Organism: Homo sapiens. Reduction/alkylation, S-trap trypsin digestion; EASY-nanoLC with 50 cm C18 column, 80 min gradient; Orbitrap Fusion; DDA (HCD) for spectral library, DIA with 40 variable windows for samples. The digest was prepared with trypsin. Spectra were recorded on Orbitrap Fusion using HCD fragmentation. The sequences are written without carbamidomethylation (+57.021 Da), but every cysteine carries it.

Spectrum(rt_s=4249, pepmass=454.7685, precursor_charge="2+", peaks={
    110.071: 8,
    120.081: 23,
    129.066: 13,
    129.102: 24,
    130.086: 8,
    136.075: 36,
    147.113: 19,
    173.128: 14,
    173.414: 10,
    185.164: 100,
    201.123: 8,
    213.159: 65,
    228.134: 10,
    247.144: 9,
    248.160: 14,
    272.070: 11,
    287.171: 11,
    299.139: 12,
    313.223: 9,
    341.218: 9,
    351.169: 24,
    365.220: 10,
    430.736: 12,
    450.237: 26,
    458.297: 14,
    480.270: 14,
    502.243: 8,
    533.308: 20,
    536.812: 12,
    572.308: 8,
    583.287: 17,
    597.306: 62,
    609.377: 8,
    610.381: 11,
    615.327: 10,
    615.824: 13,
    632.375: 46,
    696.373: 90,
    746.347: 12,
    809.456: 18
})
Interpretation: VLVFVM[+15.9949]GK
Assignment confidence: 99%
Alternative assignments: none in contention
Calculated monoisotopic mass: 907.5201 Da
Precursor mass error: +2.6 ppm
Cleavages seen: 6 of 7
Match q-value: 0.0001
From protein: Profilin-2 (PFN2, P35080)
Protein positions: 109-116
Precursor neutral mass: 907.522 Da
Matched peaks:
| m/z | ion |
|---|---|
| 147.113 | y1 +K |
| 351.169 | y3 +M[+15.9949]G |
| 450.237 | y4 +V |
| 597.306 | y5 +F |
| 696.373 | y6 +V |
| 809.456 | y7 +L |
| 213.159 | b2 +VL |
| 129.102 | y1-18 |
| 130.086 | y1-17 |
| 287.171 | y3-64 |
| 533.308 | y5-64 |
| 632.375 | y6-64 |
| 185.164 | a2 |
| 247.144 | VF internal |
| 120.081 | Imm-F |